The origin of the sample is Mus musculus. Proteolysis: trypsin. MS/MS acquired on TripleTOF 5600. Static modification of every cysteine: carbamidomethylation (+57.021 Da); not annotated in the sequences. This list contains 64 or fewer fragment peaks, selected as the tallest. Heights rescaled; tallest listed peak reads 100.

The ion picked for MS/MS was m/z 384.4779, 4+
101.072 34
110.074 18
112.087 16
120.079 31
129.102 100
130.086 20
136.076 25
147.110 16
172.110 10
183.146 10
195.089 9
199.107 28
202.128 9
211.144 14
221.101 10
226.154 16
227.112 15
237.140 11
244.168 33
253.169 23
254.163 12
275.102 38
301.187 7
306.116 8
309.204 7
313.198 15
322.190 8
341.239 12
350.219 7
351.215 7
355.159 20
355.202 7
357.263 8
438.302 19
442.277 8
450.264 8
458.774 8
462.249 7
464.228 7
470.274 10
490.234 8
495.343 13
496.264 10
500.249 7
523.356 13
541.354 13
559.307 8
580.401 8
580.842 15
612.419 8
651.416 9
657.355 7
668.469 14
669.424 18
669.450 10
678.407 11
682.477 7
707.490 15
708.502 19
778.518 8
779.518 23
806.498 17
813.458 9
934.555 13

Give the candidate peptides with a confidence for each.
* VFKPEQHGVRPIK 99%

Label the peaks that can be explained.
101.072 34 imm. Q
110.074 18 imm. H
112.087 16 imm. R-NH3
120.079 31 imm. F
129.102 100 y1-H2O
130.086 20 y1-NH3
136.076 25 ?
147.110 16 ?
172.110 10 ?
183.146 10 ?
195.089 9 ?
199.107 28 ?
202.128 9 ?
211.144 14 ?
221.101 10 ?
226.154 16 ?
227.112 15 ?
237.140 11 ?
244.168 33 ?
253.169 23 ?
254.163 12 ?
275.102 38 ?
301.187 7 ?
306.116 8 ?
309.204 7 ?
313.198 15 ?
322.190 8 ?
341.239 12 ?
350.219 7 ?
351.215 7 ?
355.159 20 ?
355.202 7 y9(3+)
357.263 8 ?
438.302 19 ?
442.277 8 ?
450.264 8 ?
458.774 8 ?
462.249 7 b8(2+)
464.228 7 ?
470.274 10 ?
490.234 8 ?
495.343 13 y4-H2O
496.264 10 ?
500.249 7 ?
523.356 13 ?
541.354 13 ?
559.307 8 ?
580.401 8 ?
580.842 15 y10(2+)
612.419 8 y5
651.416 9 ?
657.355 7 ?
668.469 14 ?
669.424 18 ?
669.450 10 y6
678.407 11 ?
682.477 7 ?
707.490 15 ?
708.502 19 ?
778.518 8 ?
779.518 23 ?
806.498 17 y7
813.458 9 ?
934.555 13 y8

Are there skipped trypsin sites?
No missed sites.

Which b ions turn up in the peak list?
b8.

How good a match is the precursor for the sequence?
By calculation the m/z is 384.4768, which means an error of +2.9 ppm.

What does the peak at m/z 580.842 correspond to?
Identity of m/z 580.842: y10(2+) - the last 10 residues (PEQHGVRPIK), charge 2+.